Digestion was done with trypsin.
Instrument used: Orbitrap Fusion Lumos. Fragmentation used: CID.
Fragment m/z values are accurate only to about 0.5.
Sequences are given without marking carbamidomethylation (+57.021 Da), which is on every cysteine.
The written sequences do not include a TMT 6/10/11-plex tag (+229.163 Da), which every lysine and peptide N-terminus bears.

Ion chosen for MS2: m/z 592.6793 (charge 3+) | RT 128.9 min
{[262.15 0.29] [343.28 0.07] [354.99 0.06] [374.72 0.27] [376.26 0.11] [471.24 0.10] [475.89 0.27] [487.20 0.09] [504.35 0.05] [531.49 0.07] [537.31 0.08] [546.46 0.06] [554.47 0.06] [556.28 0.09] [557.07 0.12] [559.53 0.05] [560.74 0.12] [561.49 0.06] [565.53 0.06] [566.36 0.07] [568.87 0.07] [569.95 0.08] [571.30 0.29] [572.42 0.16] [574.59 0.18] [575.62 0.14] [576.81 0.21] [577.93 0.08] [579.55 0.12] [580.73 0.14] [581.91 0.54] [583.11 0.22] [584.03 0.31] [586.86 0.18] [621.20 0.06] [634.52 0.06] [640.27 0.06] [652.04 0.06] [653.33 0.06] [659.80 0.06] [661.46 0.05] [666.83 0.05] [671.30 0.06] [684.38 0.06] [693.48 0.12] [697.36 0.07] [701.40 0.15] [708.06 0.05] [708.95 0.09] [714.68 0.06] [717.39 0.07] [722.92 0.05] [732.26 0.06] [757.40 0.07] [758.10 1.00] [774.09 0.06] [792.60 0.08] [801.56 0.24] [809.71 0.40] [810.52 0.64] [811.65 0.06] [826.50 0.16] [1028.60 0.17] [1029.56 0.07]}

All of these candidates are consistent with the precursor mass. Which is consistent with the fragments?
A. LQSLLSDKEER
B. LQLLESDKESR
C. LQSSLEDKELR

Candidate B. Series b and y, matched ions: 6 for A, 14 for B and 8 for C.

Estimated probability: 0.99
Ions assigned: y2 +SR (262.15); y4²⁺ +KE (374.72); y6²⁺ +SD (475.89); y9²⁺ +LLE (653.33); y10²⁺ +Q (717.39); b1 +L (343.28); b2 +Q (471.24); b4 +LL (697.36); b5 +E (826.50); b7 +SD (1028.60); b8²⁺ +K (693.48); b9²⁺ +E (758.10); b10²⁺ +S (801.56); b3-H2O (566.36); a3 (556.28); parent-H2O³⁺ (586.86); b7 13C (1029.56)